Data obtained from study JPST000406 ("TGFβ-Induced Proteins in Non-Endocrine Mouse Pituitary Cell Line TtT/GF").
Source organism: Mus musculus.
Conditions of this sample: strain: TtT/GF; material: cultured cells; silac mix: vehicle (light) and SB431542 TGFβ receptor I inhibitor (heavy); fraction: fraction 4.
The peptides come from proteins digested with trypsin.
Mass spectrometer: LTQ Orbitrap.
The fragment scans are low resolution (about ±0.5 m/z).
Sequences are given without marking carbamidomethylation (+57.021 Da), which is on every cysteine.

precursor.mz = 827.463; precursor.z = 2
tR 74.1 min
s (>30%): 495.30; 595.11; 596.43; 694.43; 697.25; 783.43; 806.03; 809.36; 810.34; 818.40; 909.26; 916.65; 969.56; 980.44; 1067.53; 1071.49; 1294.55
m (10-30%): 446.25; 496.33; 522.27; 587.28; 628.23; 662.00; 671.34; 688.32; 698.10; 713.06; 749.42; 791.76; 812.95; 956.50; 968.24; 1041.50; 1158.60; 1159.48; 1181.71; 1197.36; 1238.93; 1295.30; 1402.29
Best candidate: IFVGGLSANTVVEDVK(+6) 99%
Modified residues: a heavy SILAC label on K16
Chemical formula: C68[13C]6H122N18O24
Monoisotopic mass: 1652.9081 Da
Explained intensity: 44%
Bond coverage: 8 of 15
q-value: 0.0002
Residues the ladder does not order: I1-F2, G4-L6, N9-T10, E13-K16
Peak labels: 1067.53 is y10 | 697.25 is y14++ | 818.40 is precursor-H2O++ | 980.44 is y9 | 1294.55 is y13 | 595.11 is y5 | 909.26 is y8 | 694.43 is y6 | 1158.60 is b12 | 587.28 is b6 | 446.25 is a5 | 688.32 is y14-H2O++ | 1041.50 is b11-H2O